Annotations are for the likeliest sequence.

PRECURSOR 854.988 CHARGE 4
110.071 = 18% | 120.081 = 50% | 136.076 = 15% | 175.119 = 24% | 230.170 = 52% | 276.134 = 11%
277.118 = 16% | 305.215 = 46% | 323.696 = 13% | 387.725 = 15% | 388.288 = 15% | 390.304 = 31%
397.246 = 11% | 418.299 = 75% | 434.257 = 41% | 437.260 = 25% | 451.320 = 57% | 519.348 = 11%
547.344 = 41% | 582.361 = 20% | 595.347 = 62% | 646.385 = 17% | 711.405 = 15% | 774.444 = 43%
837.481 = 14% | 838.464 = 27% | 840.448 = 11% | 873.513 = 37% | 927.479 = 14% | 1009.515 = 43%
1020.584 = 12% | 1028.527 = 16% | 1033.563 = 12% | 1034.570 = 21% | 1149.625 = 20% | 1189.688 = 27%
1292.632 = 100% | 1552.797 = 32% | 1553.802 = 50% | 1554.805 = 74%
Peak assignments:
451.320 y1 +K[+304.2071]
397.246 y4++ +RGE
1189.688 y8
595.347 y8++
434.257 b1 +[+304.2071]-E
547.344 b2 +L
519.348 a2
305.215 cleaved tag
Match: [+304.2071]-ELPPGVEELLNK[+304.2071]GQDPLADRGEK[+304.2071] (confidence 0.60)

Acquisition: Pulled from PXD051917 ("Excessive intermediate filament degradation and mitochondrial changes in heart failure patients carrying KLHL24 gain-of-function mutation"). The material is from Homo sapiens. Proteins were subjected to digestion with trypsin. The mass spectrometer used was Orbitrap Exploris 480, with HCD as the fragmentation method.